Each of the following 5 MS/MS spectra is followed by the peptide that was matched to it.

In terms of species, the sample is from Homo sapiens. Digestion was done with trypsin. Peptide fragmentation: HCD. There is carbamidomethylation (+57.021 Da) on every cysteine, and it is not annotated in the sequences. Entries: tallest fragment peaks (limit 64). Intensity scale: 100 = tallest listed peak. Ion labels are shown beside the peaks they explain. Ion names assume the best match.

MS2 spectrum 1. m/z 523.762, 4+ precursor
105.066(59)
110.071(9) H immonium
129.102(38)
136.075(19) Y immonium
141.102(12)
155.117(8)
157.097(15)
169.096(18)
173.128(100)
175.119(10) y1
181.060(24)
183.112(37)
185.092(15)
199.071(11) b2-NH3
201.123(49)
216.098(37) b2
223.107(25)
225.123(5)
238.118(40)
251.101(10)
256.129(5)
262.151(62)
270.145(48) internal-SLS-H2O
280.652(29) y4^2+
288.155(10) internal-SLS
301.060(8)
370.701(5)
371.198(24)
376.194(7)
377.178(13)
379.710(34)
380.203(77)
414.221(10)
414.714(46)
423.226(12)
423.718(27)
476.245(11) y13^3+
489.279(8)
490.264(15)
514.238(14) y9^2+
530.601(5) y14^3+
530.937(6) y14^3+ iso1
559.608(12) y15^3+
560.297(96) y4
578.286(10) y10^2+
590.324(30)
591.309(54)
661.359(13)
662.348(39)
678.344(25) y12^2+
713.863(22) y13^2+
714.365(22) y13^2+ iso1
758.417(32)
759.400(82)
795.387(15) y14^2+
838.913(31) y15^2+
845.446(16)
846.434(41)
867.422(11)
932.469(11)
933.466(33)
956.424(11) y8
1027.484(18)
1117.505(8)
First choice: SQSLSYASLKAGSHDPKCR
How sure: 99%
Intensity explained: 27%
Backbone bonds with an ion: 10 of 18

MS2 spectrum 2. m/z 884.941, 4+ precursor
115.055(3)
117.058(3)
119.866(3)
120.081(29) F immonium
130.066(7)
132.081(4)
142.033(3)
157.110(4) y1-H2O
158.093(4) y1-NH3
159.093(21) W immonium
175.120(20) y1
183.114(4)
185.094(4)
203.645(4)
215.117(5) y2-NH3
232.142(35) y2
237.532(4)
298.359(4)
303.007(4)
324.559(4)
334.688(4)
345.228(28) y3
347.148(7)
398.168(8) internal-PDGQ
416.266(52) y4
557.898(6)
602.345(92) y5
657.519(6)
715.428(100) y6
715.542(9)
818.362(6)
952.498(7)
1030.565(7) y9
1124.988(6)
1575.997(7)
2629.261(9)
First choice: LPDGQLQVTWEDSTTGKEDTGTFDTVLWAIGR
How sure: 90%
Intensity explained: 77%
Backbone bonds with an ion: 7 of 31

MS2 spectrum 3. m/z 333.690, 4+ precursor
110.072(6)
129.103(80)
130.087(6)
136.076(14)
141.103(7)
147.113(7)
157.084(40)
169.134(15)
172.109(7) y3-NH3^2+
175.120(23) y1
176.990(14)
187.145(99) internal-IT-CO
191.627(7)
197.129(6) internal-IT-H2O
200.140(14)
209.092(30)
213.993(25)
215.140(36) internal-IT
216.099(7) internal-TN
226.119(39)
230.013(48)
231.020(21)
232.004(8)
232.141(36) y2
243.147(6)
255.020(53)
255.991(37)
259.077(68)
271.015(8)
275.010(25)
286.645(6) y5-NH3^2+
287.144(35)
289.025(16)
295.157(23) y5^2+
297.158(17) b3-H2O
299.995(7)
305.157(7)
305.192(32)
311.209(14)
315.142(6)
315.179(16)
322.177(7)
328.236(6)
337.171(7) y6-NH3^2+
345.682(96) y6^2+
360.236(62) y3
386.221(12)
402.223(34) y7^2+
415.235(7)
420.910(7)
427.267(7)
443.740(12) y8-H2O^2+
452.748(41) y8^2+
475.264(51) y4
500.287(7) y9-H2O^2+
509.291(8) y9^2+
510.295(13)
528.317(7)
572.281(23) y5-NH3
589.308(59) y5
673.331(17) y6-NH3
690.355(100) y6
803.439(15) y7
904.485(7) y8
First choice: AN[Deamidated]KITITNDKGR
How sure: 90%
Could also be: ANKITITNDKGR picked at isotope +1 (10%)
Intensity explained: 51%
Backbone bonds with an ion: 9 of 11

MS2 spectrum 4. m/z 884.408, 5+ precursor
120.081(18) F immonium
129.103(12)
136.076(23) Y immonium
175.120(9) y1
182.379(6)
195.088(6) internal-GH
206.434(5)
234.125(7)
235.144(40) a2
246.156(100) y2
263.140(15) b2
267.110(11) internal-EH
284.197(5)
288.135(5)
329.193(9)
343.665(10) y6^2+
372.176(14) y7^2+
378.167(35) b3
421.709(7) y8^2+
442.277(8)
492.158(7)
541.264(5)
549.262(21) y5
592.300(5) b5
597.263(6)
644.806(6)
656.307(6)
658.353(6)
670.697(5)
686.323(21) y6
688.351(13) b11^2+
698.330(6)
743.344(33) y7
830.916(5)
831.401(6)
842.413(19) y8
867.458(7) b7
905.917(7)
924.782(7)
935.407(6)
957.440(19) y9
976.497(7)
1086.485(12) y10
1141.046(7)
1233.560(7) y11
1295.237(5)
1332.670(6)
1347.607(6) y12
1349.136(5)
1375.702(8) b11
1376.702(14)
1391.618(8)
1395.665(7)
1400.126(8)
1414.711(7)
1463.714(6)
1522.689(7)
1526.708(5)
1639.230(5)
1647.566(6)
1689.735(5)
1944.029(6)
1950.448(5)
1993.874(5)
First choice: VYDLTKFLEEHPGGEEVLREQAGGDATENFEDVGHSTDAR
How sure: 90%
Intensity explained: 64%
Backbone bonds with an ion: 15 of 39

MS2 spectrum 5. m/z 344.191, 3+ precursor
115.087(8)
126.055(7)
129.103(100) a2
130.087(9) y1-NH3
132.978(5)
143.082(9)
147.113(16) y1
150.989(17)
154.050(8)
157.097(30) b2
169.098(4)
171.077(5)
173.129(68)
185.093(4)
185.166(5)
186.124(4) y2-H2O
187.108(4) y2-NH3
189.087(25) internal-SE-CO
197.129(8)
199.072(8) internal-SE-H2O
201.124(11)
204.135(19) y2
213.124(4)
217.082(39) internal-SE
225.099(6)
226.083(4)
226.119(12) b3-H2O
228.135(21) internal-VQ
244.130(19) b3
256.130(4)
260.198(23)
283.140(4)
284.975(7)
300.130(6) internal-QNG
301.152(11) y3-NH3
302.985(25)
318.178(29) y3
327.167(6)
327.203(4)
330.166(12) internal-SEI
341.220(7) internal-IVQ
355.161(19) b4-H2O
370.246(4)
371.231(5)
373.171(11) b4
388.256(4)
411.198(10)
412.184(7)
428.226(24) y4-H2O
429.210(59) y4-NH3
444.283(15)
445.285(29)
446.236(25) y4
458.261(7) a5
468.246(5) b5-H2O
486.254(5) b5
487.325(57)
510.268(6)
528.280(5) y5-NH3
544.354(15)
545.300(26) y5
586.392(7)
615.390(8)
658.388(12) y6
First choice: GVSEIVQNGK
How sure: 99%
Intensity explained: 58%
Backbone bonds with an ion: 8 of 9